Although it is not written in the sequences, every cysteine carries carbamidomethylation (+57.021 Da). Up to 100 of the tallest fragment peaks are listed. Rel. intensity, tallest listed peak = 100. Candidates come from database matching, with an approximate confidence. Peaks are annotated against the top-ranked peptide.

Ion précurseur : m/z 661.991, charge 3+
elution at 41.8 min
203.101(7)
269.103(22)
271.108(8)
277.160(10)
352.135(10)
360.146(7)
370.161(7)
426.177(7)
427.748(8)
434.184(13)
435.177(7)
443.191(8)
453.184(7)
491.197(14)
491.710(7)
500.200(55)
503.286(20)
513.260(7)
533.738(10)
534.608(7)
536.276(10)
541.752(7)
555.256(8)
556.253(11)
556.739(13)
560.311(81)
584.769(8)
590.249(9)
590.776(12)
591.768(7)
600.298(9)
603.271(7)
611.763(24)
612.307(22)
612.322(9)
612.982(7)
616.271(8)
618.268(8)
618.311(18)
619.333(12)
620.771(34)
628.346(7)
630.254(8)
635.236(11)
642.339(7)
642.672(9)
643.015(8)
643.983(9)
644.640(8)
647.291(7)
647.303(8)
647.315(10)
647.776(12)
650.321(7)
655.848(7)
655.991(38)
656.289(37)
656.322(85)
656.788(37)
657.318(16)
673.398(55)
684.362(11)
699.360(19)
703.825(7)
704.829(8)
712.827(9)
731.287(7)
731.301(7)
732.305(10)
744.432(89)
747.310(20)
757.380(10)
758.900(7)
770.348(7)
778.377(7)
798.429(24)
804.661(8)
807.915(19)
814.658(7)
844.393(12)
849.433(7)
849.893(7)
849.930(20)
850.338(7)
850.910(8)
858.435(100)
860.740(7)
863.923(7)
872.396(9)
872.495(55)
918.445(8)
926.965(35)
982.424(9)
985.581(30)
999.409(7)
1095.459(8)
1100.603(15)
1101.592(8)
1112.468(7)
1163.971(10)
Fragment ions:
858.435 y15++
744.432 y7
656.322 prec-NH3+++
560.311 y5
872.495 y8
673.398 y6
500.200 b8++
655.991 prec-H2O+++
656.788 b11++ isotope
656.289 b11++
926.965 y16++
620.771 b10++
985.581 y9
611.763 b10-H2O++
269.103 b2
747.310 b6
849.930 y15-NH3++
503.286 y4
807.915 y14++
618.311 y16+++
1100.603 y10
491.197 b8-H2O++
556.739 b9++
647.776 b11-NH3++
619.333 y11++
757.380 y13++
712.827 b12++
427.748 y8-H2O++
618.268 b5
918.445 y16-NH3++
703.825 b12-H2O++
647.291 b11-H2O++
999.409 b8
1112.468 b9
453.184 b4-H2O
203.101 internal-TT
849.433 y15-H2O++
370.161 b3
Possible peptides:
* MHTTFEHDIQALGTQVR, 99%
Mods: none | Cleavages seen: 13 of 16 | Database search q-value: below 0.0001 | Protein: Spectrin beta chain, non-erythrocytic 1 (SPTBN1, Q01082) | Location: 1845-1861 | Observed mass: 1982.951 Da | Order not shown by the fragments: T14-R17

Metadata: The sample comes from Homo sapiens. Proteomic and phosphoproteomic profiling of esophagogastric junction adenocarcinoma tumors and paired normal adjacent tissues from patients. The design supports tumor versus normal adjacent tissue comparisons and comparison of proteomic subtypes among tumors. Conditions of this sample: material: esophagogastric junction tissue. Digested with trypsin. The peptides were measured on autoflex.